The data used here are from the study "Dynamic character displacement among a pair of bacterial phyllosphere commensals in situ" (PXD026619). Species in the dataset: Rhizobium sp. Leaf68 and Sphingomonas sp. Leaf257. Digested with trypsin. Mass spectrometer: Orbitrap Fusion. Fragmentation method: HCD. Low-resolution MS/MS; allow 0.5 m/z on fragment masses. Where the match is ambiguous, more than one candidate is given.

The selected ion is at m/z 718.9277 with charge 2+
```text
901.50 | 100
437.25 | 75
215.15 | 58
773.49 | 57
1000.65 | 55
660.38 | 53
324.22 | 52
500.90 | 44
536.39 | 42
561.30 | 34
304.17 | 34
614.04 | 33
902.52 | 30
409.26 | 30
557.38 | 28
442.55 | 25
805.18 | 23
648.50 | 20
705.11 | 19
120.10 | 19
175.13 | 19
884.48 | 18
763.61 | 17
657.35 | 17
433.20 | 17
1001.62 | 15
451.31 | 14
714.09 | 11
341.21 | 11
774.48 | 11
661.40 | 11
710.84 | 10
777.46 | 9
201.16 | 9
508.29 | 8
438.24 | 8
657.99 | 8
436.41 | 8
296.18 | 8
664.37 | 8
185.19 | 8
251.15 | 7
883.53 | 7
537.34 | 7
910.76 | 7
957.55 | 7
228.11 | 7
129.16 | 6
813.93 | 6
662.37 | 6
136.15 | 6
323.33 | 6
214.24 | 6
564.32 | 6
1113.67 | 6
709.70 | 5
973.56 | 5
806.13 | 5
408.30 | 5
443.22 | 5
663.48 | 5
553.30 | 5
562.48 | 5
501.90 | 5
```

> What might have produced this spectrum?
(-17.03)-QVLLVQIVKEER
Est. probability: 99%

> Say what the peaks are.
175.13 y1, 296.18 a3, 304.17 y2, 324.22 b3, 409.26 a4, 433.20 y3, 437.25 b4, 438.24 b4 isotope, 451.31 y7 2+, 500.90 y8 2+, 508.29 a5, 536.39 b5, 537.34 b5 isotope, 557.38 y9 2+, 561.30 y4, 562.48 y4 isotope, 614.04 y10 2+, 660.38 y5, 661.40 y5 isotope, 664.37 b6, 773.49 y6, 774.48 y6 isotope, 777.46 b7, 883.53 y7-H2O, 884.48 y7-NH3, 901.50 y7, 902.52 y7 isotope, 1000.65 y8, 1001.62 y8 isotope, 1113.67 y9

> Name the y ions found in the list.
y1, y2, y3, y4, y5, y6, y7, y8, y9 and y10.

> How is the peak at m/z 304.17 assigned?
Ion y2 is the peak at m/z 304.17: the last 2 residues (ER), charge 1+.

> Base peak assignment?
You are looking at y7 at m/z 901.50, which corresponds to the last 7 residues (QIVKEER), charge 1+.